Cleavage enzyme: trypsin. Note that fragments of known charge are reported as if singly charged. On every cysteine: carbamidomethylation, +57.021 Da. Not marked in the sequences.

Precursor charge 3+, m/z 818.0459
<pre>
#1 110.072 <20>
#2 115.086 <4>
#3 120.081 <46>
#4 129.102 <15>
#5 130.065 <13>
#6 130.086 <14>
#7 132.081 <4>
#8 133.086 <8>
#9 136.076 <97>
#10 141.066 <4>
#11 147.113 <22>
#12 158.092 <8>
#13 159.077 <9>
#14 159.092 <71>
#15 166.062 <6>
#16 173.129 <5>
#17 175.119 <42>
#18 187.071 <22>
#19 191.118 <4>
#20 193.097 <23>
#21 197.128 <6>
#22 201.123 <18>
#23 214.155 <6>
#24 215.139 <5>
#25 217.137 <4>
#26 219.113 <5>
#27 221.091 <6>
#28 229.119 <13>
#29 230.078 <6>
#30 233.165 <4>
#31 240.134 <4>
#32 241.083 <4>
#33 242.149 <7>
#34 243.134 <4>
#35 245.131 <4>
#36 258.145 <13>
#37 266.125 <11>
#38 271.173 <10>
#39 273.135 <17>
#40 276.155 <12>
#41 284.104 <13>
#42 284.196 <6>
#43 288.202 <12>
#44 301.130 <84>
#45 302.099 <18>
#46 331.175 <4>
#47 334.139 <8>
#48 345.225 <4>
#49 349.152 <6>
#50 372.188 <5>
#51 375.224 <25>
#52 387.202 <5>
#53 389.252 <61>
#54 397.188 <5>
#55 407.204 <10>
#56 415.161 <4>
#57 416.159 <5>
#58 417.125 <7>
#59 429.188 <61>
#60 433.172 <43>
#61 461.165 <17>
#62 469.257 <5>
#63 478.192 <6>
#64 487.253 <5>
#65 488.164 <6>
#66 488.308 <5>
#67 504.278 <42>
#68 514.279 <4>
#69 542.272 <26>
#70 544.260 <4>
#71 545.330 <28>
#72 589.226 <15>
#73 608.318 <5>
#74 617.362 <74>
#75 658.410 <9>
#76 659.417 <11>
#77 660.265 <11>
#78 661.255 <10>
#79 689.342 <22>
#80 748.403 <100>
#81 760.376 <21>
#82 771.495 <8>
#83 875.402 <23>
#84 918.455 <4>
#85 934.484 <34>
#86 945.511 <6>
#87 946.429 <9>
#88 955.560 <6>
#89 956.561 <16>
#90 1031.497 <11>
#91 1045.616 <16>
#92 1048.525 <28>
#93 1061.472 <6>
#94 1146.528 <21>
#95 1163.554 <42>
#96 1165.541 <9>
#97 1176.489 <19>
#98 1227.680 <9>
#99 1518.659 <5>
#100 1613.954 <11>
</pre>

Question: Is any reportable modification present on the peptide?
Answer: No.

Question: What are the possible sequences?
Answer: YHQLFADADDIDNWMLDTLR, 99%

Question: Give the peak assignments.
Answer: H immonium 110.072, F immonium 120.081, Y immonium 136.076, y1-NH3 158.092, internal-AD-CO 159.077, W immonium 159.092, y1 175.119, internal-AD 187.071, internal-FA-CO 191.118, internal-TL-H2O 197.128, internal-DI-CO 201.123, internal-QL-CO 214.155, internal-TL 215.139, internal-ML-CO 217.137, internal-FA 219.113, internal-DI 229.119, internal-DN 230.078, internal-QL 242.149, internal-ML 245.131, internal-HQ 266.125, y2-NH3 271.173, a2 273.135, y2 288.202, b2 301.130, internal-DAD 302.099, internal-FAD 334.139, y3 389.252, internal-DNW 416.159, internal-DADD 417.125, b3 429.188, y4-NH3 487.253, y4 504.278, a4 514.279, b4 542.272, y5 617.362, b5 689.342, y6 748.403, b6 760.376, b7 875.402, y7 934.484, y8-NH3 1031.497, y8 1048.525, b9 1061.472, y9-NH3 1146.528, y9 1163.554, b10 1176.489, b13 1518.659